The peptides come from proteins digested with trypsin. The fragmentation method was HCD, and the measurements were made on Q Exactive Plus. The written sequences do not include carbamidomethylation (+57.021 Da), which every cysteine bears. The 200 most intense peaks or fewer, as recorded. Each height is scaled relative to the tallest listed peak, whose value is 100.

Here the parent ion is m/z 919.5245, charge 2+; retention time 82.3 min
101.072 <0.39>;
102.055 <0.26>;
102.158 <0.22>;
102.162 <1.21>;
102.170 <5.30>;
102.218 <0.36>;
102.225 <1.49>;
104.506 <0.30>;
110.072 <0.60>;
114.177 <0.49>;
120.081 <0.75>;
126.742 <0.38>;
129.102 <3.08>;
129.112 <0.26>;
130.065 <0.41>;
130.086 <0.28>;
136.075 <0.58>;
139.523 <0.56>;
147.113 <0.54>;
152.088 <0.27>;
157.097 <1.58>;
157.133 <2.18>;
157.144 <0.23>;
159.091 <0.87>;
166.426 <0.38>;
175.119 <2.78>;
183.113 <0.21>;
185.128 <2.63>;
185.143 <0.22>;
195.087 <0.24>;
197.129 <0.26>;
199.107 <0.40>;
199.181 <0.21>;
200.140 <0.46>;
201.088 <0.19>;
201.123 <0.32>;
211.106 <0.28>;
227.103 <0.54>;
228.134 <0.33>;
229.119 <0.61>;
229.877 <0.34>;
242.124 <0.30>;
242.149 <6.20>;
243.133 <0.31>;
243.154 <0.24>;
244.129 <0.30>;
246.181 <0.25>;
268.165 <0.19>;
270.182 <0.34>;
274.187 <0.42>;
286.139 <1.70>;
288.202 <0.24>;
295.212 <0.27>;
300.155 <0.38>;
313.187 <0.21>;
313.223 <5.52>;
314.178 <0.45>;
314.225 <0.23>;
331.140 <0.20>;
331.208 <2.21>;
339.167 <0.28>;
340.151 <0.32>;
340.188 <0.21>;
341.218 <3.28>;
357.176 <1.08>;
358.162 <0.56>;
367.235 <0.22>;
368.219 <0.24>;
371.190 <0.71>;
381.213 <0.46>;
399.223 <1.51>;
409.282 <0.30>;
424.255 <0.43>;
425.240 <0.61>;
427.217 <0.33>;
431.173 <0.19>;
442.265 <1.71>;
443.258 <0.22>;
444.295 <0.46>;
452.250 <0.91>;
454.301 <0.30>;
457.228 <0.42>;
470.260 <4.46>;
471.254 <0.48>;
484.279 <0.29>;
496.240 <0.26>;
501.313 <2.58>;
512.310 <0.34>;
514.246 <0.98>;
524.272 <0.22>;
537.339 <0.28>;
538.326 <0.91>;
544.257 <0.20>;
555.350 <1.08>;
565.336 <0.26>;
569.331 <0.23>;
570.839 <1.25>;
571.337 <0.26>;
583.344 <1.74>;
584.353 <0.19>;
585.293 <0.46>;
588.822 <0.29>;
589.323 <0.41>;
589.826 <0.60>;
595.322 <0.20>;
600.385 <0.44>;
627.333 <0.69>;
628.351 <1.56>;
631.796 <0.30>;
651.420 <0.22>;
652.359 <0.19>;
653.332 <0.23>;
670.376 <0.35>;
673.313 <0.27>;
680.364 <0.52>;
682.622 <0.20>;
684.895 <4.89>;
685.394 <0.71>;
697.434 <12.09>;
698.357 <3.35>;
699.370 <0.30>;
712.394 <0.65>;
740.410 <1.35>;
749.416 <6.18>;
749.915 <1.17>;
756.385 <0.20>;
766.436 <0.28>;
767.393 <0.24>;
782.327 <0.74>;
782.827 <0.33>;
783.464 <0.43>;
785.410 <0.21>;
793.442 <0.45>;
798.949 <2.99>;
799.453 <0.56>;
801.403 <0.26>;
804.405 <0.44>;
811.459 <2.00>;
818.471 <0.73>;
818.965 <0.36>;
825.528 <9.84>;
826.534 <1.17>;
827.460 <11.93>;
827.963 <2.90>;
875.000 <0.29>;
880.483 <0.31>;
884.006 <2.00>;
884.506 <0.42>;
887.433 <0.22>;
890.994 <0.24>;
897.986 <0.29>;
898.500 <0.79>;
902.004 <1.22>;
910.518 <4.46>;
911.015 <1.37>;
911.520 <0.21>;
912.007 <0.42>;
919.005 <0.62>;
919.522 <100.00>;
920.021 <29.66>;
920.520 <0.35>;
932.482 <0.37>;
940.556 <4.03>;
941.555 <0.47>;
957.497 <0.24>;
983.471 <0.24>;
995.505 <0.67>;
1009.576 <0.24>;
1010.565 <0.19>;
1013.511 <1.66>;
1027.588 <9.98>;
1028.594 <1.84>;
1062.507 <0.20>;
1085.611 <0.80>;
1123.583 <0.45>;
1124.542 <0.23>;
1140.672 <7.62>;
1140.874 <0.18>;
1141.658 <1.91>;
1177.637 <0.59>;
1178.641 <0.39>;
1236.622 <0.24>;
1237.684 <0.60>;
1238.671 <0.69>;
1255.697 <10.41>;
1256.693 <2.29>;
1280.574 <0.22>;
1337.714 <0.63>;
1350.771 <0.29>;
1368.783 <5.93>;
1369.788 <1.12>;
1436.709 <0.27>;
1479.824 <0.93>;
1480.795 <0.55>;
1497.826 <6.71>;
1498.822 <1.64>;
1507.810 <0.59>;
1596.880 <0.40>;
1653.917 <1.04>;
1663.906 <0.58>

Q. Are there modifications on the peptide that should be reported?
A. No, there is none to report.

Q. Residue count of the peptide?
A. Residue count: 18.

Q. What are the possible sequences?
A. ALGVELDLSDKPVGLGVR
Posterior probability: 99%

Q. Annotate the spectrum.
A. immonium E (102.06), internal GV-CO (129.10), immonium R (129.11), internal GV (157.10), a2 (157.13), y1 (175.12), internal LS-H2O (183.11), b2 (185.13), internal PV (197.13), internal LS (201.12), internal VE-H2O (211.11), internal GLG (228.13), internal VE (229.12), b3 (242.15), internal EL (243.13), b3 iso1 (243.15), internal DK (244.13), internal LGV (270.18), y2 (274.19), internal GVE (286.14), a4 (313.22), y3-NH3 (314.18), a4 iso1 (314.23), y3 (331.21), internal ELD-H2O (340.15), b4 (341.22), internal ELD (358.16), internal PVGL (367.24), internal LGVE (399.22), internal PVGLG (424.26), internal DLSD (431.17), a5 (442.27), y4 (444.30), b5-H2O (452.25), internal VELD (457.23), b5 (470.26), y5 (501.31), a6 (555.35), b6-H2O (565.34), y11++ (570.84), y11++ iso1 (571.34), b6 (583.34), y6 (600.39), y12++ (628.35), b7-H2O (680.36), y13++ (684.90), y13++ iso1 (685.39), y7 (697.43), y14-H2O++ (740.41), y14++ (749.42), y14++ iso1 (749.92), a8 (783.46), b8-H2O (793.44), y15++ (798.95), y15++ iso1 (799.45), b8 (811.46), y8 (825.53), y8 iso1 (826.53), y16++ (827.46), y16++ iso1 (827.96), y17-H2O++ (875.00), b9-H2O (880.48), y17++ (884.01), y17++ iso1 (884.51), p-H2O++ (910.52), p-H2O++ iso1 (911.02), p-H2O++ iso2 (911.52), p++ (919.52), p++ iso1 (920.02), p++ iso2 (920.52), y9 (940.56), y9 iso1 (941.56), b10-H2O (995.51), y10-H2O (1009.58), y10-NH3 (1010.57), b10 (1013.51), y10 (1027.59), y10 iso1 (1028.59), y11 (1140.67), y12-H2O (1237.68), b12 (1238.67), y12 (1255.70), y12 iso1 (1256.69), y13-H2O (1350.77), y13 (1368.78), y13 iso1 (1369.79), y14-H2O (1479.82), y14-NH3 (1480.80), y14 (1497.83), y14 iso1 (1498.82), y15 (1596.88), y16 (1653.92)

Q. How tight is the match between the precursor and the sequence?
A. Calculated m/z: 919.5227; error: +1.9 ppm.

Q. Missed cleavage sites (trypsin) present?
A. Zero missed sites.